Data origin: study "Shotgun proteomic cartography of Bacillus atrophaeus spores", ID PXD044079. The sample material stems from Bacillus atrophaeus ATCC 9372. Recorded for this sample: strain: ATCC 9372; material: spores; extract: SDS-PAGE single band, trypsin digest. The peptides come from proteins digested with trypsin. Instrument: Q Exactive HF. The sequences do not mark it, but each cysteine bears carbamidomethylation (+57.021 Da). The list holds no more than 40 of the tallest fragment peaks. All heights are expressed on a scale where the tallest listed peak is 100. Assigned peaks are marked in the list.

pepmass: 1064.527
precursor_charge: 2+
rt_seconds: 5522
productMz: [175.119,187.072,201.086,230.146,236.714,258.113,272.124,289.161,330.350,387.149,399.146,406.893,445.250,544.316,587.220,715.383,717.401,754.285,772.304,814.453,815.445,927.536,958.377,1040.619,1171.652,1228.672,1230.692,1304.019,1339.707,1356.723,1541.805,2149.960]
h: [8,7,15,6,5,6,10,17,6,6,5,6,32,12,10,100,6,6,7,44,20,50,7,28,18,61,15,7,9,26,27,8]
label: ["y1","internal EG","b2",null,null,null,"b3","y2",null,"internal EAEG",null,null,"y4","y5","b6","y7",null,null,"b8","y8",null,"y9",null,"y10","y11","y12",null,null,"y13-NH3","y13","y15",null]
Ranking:
#1 AEAEGEGQQGMLLVGNVGVNR, near certain
Modifications: none
Formula: C87H146N28O32S
Monoisotopic mass: 2127.0379 Da
Explained intensity: 83%
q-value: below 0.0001
Protein's organism: Bacillus atrophaeus